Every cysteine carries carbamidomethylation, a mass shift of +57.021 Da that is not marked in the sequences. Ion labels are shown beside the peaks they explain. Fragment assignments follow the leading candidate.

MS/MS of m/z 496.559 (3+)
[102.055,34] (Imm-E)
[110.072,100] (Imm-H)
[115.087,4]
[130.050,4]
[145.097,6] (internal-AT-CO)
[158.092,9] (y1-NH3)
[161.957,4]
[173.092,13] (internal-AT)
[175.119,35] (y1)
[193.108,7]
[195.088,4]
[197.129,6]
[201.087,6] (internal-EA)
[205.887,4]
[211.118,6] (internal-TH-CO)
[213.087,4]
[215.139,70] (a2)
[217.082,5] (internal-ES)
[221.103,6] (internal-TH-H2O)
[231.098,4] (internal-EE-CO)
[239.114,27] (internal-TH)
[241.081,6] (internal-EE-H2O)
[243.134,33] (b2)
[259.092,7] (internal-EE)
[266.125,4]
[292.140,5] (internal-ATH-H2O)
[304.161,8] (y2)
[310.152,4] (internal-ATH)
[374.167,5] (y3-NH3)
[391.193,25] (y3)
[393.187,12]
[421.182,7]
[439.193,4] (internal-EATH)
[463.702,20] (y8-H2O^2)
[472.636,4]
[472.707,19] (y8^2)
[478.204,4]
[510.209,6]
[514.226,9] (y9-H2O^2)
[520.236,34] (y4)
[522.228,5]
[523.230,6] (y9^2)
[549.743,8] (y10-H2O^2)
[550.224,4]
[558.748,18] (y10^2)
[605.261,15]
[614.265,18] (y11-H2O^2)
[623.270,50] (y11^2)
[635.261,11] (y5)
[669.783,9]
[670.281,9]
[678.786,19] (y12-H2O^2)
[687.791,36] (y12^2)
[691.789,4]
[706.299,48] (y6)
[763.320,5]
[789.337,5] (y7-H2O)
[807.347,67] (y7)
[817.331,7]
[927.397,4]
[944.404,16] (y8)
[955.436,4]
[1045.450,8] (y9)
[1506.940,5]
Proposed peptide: LEEATHTADESER, 0.99
Mods: none
Intensity explained: 85%
Bond coverage: 12 of 12
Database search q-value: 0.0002
Neutral mass: 1486.655 Da
Order not fixed by the main ion series: none

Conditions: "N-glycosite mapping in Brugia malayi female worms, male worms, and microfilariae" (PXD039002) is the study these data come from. Taxon: Brugia malayi. Sample conditions: material: whole worms; time: adult male; treatment: PNGase F deglycosylation in 18O water; extract: total tryptic peptides (no enrichment). The proteins had been digested by trypsin. The data come from Q Exactive.